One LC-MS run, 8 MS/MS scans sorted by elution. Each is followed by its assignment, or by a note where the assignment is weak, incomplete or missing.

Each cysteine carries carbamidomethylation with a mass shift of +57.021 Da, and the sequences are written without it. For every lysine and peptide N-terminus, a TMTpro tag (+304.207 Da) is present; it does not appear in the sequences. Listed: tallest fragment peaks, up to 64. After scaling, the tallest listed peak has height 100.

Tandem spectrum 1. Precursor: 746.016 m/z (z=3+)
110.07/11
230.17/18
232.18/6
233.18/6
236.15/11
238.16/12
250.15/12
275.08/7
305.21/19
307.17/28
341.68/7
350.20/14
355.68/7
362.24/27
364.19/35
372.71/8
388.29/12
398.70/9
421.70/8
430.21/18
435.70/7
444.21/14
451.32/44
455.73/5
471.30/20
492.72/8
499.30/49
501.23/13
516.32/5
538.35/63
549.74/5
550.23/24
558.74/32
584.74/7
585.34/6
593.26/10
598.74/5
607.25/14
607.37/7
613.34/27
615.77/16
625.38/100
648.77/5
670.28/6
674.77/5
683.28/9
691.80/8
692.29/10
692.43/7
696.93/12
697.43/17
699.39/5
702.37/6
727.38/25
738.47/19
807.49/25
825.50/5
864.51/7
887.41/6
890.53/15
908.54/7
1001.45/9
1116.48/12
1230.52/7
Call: GHNNCNDNTS[Phospho]LSSK, probability 55%; GHNNCNDNT[Phospho]SLSSK, probability 45%
The peaks do not settle the modification site.
Explained peaks under the best match: imm H at 110.07, b2^2+ at 250.15, int NC at 275.08, tag ion at 305.21, b3^2+ at 307.17, b4-17^2+ at 355.68, b1 at 362.24, b4^2+ at 364.19, b5-17^2+ at 435.70, b5^2+ at 444.21, y1 at 451.32, a2 at 471.30, b6-17^2+ at 492.72, b2 at 499.30, b6^2+ at 501.23, y2 at 538.35, b7-18^2+ at 549.74, b7-17^2+ at 550.23, b7^2+ at 558.74, a3 at 585.34, b8-17^2+ at 607.25, y3-18 at 607.37, b3 at 613.34, b8^2+ at 615.77, y3 at 625.38, a4 at 699.39, b4 at 727.38, y4 at 738.47, y5-98 at 807.49, b5 at 887.41, y6-98 at 908.54, b6 at 1001.45, b7 at 1116.48, b8 at 1230.52

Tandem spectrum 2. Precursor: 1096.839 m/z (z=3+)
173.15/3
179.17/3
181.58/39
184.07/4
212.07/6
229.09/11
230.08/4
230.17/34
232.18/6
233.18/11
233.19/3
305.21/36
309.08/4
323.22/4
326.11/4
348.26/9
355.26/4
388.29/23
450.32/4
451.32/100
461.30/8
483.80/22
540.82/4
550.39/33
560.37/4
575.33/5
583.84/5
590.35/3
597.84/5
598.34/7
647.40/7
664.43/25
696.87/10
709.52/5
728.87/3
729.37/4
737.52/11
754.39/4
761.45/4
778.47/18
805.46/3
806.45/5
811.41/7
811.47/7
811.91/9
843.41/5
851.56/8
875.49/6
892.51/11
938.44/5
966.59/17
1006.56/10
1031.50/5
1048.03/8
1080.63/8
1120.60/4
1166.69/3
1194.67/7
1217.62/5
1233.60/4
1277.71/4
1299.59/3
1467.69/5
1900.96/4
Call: KNDNNM[Oxidation]DNDSS[Phospho]DNNNNNNVK, probability 50%; KNDNNM[Oxidation]DNDS[Phospho]SDNNNNNNVK, probability 45%
The peaks do not settle the modification site.
Explained peaks under the best match: int NN at 229.09, int ND at 230.08, tag ion at 305.21, y1 at 451.32, b3^2+ at 483.80, b4^2+ at 540.82, y2 at 550.39, b5^2+ at 597.84, b5^2+ isotope at 598.34, y3-17 at 647.40, y3 at 664.43, a1 at 709.52, b7^2+ at 728.87, b7^2+ isotope at 729.37, b1 at 737.52, y4-17 at 761.45, y4 at 778.47, b9^2+ at 843.41, b2 at 851.56, y5-17 at 875.49, y5 at 892.51, b3 at 966.59, y6 at 1006.56, b4 at 1080.63, y7 at 1120.60, b5 at 1194.67, y8-17 at 1217.62, b6-64 at 1277.71

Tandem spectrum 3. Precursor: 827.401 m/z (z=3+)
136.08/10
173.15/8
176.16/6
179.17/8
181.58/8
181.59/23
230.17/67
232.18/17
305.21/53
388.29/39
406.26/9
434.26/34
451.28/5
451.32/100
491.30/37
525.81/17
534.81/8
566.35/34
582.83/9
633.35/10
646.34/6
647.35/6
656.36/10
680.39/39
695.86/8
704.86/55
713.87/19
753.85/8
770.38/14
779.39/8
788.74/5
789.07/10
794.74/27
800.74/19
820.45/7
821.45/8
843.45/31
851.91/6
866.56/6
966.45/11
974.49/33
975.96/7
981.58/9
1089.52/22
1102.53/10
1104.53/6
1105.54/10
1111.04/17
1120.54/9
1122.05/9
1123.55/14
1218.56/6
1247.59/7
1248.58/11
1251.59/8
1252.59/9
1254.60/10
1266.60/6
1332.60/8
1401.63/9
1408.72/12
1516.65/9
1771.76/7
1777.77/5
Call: EKDS[Phospho]NEDMYNDK, probability 99%
Explained peaks: imm Y at 136.08, tag ion at 305.21, a1 at 406.26, b1 at 434.26, y1 at 451.32, b3^2+ at 491.30, b4-98^2+ at 525.81, y2 at 566.35, b5-98^2+ at 582.83, b6-98^2+ at 647.35, y3 at 680.39, b7-98^2+ at 704.86, b7^2+ at 753.85, b8-98^2+ at 770.38, precursor-98^3+ at 794.74, y4 at 843.45, b9-98^2+ at 851.91, b2 at 866.56, b11-98^2+ at 966.45, y5 at 974.49, b3 at 981.58, y6 at 1089.52, y7 at 1218.56, y8 at 1332.60, y9-98 at 1401.63, b7-98 at 1408.72, y10-98 at 1516.65

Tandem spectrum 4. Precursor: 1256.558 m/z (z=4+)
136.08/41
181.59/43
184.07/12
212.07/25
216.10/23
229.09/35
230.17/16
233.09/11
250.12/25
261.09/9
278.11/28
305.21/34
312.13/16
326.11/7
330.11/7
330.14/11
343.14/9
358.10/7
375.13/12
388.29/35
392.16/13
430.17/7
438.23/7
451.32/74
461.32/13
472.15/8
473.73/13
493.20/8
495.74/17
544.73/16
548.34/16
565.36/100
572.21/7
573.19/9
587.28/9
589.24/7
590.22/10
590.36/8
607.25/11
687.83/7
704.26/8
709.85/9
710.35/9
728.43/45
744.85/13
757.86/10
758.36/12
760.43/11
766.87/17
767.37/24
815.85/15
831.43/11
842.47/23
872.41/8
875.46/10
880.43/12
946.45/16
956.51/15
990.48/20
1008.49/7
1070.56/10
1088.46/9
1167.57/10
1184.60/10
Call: RETS[Phospho]DDISNNNINYNNTNYNNTNYNNTNYNNNNYNK, probability 60%; RET[Phospho]SDDISNNNINYNNTNYNNTNYNNTNYNNNNYNK, probability 30%
The peaks do not settle the modification site.
Explained peaks under the best match: imm Y at 136.08, int NT at 216.10, int NN at 229.09, int NY-28 at 250.12, int NY at 278.11, tag ion at 305.21, int NNT-18 at 312.13, int NNT at 330.14, int NNN at 343.14, int NYN at 392.16, int SNNN at 430.17, b5-98^2+ at 438.23, y1 at 451.32, b1 at 461.32, int YNNT at 493.20, b6-98^2+ at 495.74, b6^2+ at 544.73, y2-17 at 548.34, y2 at 565.36, b2 at 590.36, b10-98^2+ at 709.85, b10-98^2+ isotope at 710.35, y3 at 728.43, b4-98 at 760.43, b11-98^2+ at 766.87, b11-98^2+ isotope at 767.37, b11^2+ at 815.85, y4 at 842.47, b5-98 at 875.46, b13-98^2+ at 880.43, y5 at 956.51, b6-98 at 990.48, y6 at 1070.56, b6 at 1088.46, y7-17 at 1167.57, y7 at 1184.60

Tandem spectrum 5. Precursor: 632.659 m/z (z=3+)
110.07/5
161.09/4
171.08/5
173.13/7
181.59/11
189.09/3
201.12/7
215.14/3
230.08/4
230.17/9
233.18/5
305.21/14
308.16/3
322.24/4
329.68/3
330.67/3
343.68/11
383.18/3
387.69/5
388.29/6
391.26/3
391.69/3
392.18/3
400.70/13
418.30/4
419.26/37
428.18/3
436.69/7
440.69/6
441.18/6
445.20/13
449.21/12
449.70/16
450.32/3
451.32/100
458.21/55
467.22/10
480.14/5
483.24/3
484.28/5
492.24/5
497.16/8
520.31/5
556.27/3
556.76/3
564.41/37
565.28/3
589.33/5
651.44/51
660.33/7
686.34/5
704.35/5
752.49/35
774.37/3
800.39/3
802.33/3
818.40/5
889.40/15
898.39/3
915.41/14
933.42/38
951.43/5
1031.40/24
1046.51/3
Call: NTS[Phospho]DNDLTSLK, probability 98%
Explained peaks: int TS-28 at 161.09, int TS-18 at 171.08, int SL-28 at 173.13, int TS at 189.09, int SL at 201.12, int LT at 215.14, int DN at 230.08, tag ion at 305.21, a1 at 391.26, b1 at 419.26, y1 at 451.32, b2 at 520.31, y2 at 564.41, b3-98 at 589.33, y3 at 651.44, b4-98 at 704.35, y4 at 752.49, b4 at 802.33, b5-98 at 818.40, b6-98 at 933.42, b6 at 1031.40, b7-98 at 1046.51

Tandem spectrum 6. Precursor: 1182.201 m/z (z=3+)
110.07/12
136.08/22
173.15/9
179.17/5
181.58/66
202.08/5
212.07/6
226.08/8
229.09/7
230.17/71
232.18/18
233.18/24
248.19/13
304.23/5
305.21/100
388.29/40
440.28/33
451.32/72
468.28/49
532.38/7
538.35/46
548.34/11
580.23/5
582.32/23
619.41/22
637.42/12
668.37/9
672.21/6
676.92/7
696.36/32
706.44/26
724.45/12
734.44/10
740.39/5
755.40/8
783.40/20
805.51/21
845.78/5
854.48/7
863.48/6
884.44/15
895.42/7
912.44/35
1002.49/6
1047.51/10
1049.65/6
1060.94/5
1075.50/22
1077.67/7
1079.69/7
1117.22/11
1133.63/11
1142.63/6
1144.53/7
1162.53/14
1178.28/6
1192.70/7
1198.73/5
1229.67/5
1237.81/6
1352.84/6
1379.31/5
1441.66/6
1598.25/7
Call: YNNSEYSYNS[Phospho]DEEDDKVS[Phospho]VSK, probability 75%; YNNSEYSY[Phospho]NSDEEDDKVS[Phospho]VSK, probability 15%
The peaks do not settle the modification site.
Explained peaks under the best match: imm Y at 136.08, int NS at 202.08, int NN at 229.09, tag ion at 305.21, a1 at 440.28, y1 at 451.32, b1 at 468.28, int KV at 532.38, y2 at 538.35, int DK at 548.34, b2 at 582.32, y3-18 at 619.41, y3 at 637.42, a3 at 668.37, y7-98^2+ at 676.92, b3 at 696.36, y4-98 at 706.44, y8-98^2+ at 734.44, a4 at 755.40, b4 at 783.40, y5-98 at 805.51, y10-98^2+ at 863.48, a5 at 884.44, b5-17 at 895.42, b5 at 912.44, a6 at 1047.51, b6 at 1075.50, b7-18 at 1144.53, b7 at 1162.53, y6-98 at 1237.81, y7-98 at 1352.84

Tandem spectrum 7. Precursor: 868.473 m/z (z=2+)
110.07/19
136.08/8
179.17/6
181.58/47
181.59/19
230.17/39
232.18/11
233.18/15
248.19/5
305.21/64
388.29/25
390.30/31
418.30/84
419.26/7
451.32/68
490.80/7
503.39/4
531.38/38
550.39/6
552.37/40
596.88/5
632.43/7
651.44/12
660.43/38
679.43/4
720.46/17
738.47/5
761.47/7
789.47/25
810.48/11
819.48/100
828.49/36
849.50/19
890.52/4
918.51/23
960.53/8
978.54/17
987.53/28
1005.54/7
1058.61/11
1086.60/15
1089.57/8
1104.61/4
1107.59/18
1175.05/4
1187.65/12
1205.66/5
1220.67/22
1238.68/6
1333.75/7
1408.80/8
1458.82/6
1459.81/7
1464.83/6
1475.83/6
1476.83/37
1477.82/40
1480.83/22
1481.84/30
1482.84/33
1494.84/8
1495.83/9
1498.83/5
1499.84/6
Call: LLEEES[Phospho]VTK, probability 99%
Explained peaks: tag ion at 305.21, a1 at 390.30, b1 at 418.30, y1 at 451.32, a2 at 503.39, b2 at 531.38, y2 at 552.37, a3 at 632.43, y3 at 651.44, b3 at 660.43, y4-98 at 720.46, a4 at 761.47, b4 at 789.47, precursor-98^2+ at 819.48, y5-98 at 849.50, a5 at 890.52, b5 at 918.51, y6-98 at 978.54, b6-98 at 987.53, b7-98 at 1086.60, y7-98 at 1107.59, b8-98 at 1187.65, y8-98 at 1220.67

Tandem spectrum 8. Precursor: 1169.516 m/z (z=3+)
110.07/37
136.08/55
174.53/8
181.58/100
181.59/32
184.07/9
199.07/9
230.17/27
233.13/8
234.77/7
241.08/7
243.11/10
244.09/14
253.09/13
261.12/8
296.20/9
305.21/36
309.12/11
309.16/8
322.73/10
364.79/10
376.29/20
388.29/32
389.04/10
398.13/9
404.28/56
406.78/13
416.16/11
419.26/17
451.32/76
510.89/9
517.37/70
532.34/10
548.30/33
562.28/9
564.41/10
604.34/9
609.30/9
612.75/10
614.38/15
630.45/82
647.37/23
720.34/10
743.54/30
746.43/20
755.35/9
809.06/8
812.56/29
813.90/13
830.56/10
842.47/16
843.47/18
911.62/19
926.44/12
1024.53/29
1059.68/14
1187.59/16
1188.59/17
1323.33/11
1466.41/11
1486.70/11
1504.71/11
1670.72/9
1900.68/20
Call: NEVVYDYHDIS[Phospho]NDATS[Phospho]DYVNNYK, probability 25%; NEVVYDYHDISNDAT[Phospho]S[Phospho]DYVNNYK, probability 20%; NEVVYDYHDISNDATS[Phospho]DY[Phospho]VNNYK, probability 15%; NEVVYDYHDIS[Phospho]NDAT[Phospho]SDYVNNYK, probability 10%; anything else, probability 30%
The peaks do not settle the modification site.
Explained peaks under the best match: imm H at 110.07, imm Y at 136.08, tag ion at 305.21, int DYH at 416.16, b1 at 419.26, y1 at 451.32, b2 at 548.30, y2 at 614.38, b3 at 647.37, b9^2+ at 720.34, b4 at 746.43, y4 at 842.47, b6 at 1024.53, b7 at 1187.59, b7 isotope at 1188.59

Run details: The sample was obtained from Plasmodium falciparum 3D7. Proteolysis was carried out with trypsin. MS2 spectra: HCD, acquired on Orbitrap Eclipse.